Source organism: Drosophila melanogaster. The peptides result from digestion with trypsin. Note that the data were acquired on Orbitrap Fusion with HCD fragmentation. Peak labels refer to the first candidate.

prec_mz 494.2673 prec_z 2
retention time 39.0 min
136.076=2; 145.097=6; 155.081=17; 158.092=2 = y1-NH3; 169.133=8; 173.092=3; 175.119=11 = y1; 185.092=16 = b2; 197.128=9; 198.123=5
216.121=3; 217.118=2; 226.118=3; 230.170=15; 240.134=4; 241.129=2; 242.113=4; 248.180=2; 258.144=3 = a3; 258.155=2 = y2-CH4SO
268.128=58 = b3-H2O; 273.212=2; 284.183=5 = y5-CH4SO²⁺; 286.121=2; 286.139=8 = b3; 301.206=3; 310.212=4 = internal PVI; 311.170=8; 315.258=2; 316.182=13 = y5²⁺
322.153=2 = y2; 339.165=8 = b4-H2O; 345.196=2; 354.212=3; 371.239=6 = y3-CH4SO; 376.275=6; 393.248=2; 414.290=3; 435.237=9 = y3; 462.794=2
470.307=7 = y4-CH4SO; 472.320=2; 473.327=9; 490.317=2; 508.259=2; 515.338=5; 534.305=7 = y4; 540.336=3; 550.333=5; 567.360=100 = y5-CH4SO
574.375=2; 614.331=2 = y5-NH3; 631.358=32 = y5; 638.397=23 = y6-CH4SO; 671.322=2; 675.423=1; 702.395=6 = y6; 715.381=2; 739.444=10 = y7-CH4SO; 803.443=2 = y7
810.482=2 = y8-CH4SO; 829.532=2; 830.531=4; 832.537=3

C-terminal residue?
Arginine, i.e. R.

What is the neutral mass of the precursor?
In daltons, 986.520, from (m/z − 1.00728) × 2.

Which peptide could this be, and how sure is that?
{"[Acetyl]-AATAPVIM[Oxidation]R": "99%"}

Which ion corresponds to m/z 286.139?
The peak at m/z 286.139 comes from b3, that is, the first 3 residues (AAT), charge 1+.